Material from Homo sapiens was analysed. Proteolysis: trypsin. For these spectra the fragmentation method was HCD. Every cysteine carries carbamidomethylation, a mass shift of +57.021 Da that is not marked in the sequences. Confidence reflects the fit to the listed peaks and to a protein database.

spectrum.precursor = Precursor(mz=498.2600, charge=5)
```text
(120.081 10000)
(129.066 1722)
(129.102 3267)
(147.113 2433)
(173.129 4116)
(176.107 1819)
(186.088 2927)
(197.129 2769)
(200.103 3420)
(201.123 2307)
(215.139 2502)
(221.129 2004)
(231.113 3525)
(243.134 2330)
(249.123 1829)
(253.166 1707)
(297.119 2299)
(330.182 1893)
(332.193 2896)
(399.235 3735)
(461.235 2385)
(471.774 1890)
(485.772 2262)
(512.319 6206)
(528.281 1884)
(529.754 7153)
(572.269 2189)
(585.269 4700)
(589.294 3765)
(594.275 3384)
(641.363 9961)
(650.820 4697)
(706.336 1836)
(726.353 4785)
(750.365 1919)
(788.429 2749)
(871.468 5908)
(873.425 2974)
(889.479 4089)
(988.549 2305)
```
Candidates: {"IRELEFTVAQLEGQFHQENAK": 0.99}
Chemical formula: C110H171N31O35; Monoisotopic mass: 2486.2554 Da; Error: +3.3 ppm; Matched intensity: 88%; Cleavages seen: 15 of 20; Taxon: Homo sapiens; Measured neutral mass: 2486.264 Da; Residues whose order the peaks leave open: I1-E3, A9-Q10, G13-Q14, N19-A20
Fragment matches:
120.08  immonium F
641.36  b5
529.75  y9(2+)
512.32  b4
871.47  b7-18
726.35  y6
585.27  y10-18(2+)
650.82  y11(2+)
889.48  b7
589.29  y5
399.24  b3
231.11  FT-18 internal
200.10  AQ internal
594.28  y10(2+)
129.10  y1-18
873.43  y7
186.09  GQ internal
332.19  y3
788.43  b6
215.14  EL-28 internal
147.11  y1
461.24  y4
243.13  EL internal
201.12  y2-17
988.55  b8
485.77  b8-18(2+)
572.27  y5-17
221.13  FT-28 internal
750.37  y13(2+)
528.28  RELE internal
706.34  y12-17(2+)
249.12  FT internal
253.17  b2-17